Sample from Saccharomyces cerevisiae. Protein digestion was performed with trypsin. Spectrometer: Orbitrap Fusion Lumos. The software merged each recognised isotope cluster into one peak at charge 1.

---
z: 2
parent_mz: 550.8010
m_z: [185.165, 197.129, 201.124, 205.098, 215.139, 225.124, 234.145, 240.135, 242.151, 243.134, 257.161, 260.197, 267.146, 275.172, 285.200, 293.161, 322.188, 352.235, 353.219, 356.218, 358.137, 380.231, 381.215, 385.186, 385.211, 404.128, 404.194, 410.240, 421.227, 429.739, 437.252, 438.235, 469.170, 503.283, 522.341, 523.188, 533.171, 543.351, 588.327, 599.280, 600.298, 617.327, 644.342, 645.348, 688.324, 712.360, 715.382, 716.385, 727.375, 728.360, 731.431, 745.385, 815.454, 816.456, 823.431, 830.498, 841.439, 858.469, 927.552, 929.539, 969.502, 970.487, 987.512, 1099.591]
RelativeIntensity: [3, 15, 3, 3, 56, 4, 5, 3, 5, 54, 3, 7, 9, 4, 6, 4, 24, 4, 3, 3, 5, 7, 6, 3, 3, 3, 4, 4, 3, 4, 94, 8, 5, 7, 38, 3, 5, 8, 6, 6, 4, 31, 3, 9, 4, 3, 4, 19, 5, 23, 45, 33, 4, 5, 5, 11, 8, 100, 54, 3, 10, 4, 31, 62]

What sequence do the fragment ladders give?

From precursor m/z 550.8010 and charge 2+, the neutral mass comes to 1099.587 Da.

In the y series, reading runs from the C-terminus and begins at water plus a proton (19.018):
y2 260.197: +241.179 = a gap consistent with K + L/I
y4 503.283: +243.086 = a gap consistent with D + Q, or E + N, or G + W
y5 617.327: +114.044 = N
y6 745.385: +128.058 = Q
y7 858.469: +113.084 = L/I
y8 987.512: +129.043 = E
Last y -> MH+ (whole peptide): 113.08 = L/I

b series, reading in from the N-terminus, initial value a proton (1.007):
b2 243.134: +242.127 = a gap consistent with E + L/I, or K + N
b3 356.218: +113.084 = L/I
b(n) 712.360: +356.142 = a stretch of undetermined residues
Difference between MH+ less water and the last b ion: 370.22 = a stretch of undetermined residues

From b 712.360, y 503.283 and the neutral mass: 114.04 = N
From b 712.360, y 260.197 and the neutral mass: 129.05 = E

The steps fix LELQNNE[241.179 Da], where a mass stands for residues that they leave open. Leu and Ile weigh the same, so both are written L.

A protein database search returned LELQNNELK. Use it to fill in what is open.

241.179 Da is LK, whose residues add up to 241.179.
Whole peptide: calculated 1099.587 Da, measured 1099.587.

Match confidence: 99%
Peak assignments: 858.469: y7, 215.139: a2, 243.134: b2, 745.385: y6, 987.512: y8, 617.327: y5, 728.360: y6-NH3, 969.502: y8-H2O, 841.439: y7-NH3, 260.197: y2, 503.283: y4, 358.137: int. NNE, 727.375: y6-H2O, 242.151: int. LQ, 429.739: y7++, 225.124: b2-H2O, 970.487: y8-NH3, 600.298: y5-NH3, 356.218: b3, 712.360: b6, 421.227: y7-NH3++